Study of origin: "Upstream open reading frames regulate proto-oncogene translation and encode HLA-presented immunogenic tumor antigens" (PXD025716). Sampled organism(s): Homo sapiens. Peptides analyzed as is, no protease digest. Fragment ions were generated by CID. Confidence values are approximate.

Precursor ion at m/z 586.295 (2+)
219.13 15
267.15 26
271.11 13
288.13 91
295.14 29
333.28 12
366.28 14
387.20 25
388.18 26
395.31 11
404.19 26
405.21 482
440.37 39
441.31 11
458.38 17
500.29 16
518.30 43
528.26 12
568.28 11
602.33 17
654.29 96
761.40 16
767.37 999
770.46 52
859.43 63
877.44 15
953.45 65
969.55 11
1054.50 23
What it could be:
#1 FFPDFIWTV: tentative, 55%
#2 FFPDFLWTV: tentative, 40%
Leucine and isoleucine cannot be told apart here.
What each peak is (best match):
- y_2 +TV, 219.13
- y_3 +W, 405.21
- y_4 +I, 518.30
- y_7 +PDF, 877.44
- b_2 +FF, 295.14
- b_5 +PDF, 654.29
- b_6 +I, 767.37
- b_7 +W, 953.45
- b_8 +T, 1054.50
- y_3-H2O, 387.20
- y_4-H2O, 500.29
- y_7-H2O, 859.43
- a_2, 267.15
- internal-WT, 288.13